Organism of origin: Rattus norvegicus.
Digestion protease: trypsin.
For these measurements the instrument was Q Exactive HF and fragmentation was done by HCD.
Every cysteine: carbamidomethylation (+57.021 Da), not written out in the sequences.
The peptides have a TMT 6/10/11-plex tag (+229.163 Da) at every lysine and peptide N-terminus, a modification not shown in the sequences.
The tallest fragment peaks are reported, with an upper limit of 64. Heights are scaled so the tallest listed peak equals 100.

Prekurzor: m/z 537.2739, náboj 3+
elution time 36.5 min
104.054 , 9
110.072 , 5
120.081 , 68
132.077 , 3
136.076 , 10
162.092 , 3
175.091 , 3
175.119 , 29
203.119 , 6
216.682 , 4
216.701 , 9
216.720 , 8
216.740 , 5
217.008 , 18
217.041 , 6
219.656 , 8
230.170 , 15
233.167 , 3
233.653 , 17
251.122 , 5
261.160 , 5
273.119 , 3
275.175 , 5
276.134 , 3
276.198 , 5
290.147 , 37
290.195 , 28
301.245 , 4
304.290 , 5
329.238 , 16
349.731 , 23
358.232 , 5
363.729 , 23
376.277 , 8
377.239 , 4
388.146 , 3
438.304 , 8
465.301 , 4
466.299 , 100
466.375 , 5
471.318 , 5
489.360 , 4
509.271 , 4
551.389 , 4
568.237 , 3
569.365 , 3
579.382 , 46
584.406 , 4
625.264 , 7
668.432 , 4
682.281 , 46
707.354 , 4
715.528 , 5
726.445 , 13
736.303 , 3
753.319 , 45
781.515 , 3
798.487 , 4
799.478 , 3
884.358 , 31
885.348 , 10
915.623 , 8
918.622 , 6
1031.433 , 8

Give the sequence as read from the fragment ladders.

A precursor at m/z 537.2739 with charge 3+ means a neutral mass of 1608.800 Da.

For the y series, read from the C-terminus and start from water plus a proton (19.018):
y1 175.119: +156.101 = R
y2 290.147: +115.028 = D
y4 568.237: +278.090 = perhaps D + Y, or F + M, or M + M(+15.99) (order unknown)
y5 625.264: +57.027 = G
y6 682.281: +57.017 = G
y7 753.319: +71.038 = A
y8 884.358: +131.039 = M
y9 1031.433: +147.075 = F
Taking the last y ion from MH+ leaves 578.37 = residues left unassigned

b series from the N-terminal end, starting value H+ (1.007):
b1 329.238: +328.231 = V with the terminal +229.16
b2 466.299: +137.061 = H
b3 579.382: +113.083 = L/I
b4 726.445: +147.063 = F

Sequence with mass gaps: VHLFMAGG(278.090 Da)DR. L = Leu or Ile.

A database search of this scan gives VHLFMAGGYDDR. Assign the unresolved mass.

The gap of 278.090 is YD, calculated 278.090.
Peptide mass: 1608.792 Da (calculated).

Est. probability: 99%
Annotation:
- imm M, 104.054
- imm H, 110.072
- imm F, 120.081
- imm Y, 136.076
- y1, 175.119
- tag ion, 230.170
- internal-LF-CO, 233.167
- b2 2+, 233.653
- internal-LF, 261.160
- y2-NH3, 273.119
- y2, 290.147
- b3 2+, 290.195
- a1, 301.245
- b1, 329.238
- b4 2+, 363.729
- y3-NH3, 388.146
- a2, 438.304
- b2, 466.299
- a3, 551.389
- y4, 568.237
- b3, 579.382
- y5, 625.264
- y6, 682.281
- b4, 726.445
- y7, 753.319
- y8, 884.358
- y9, 1031.433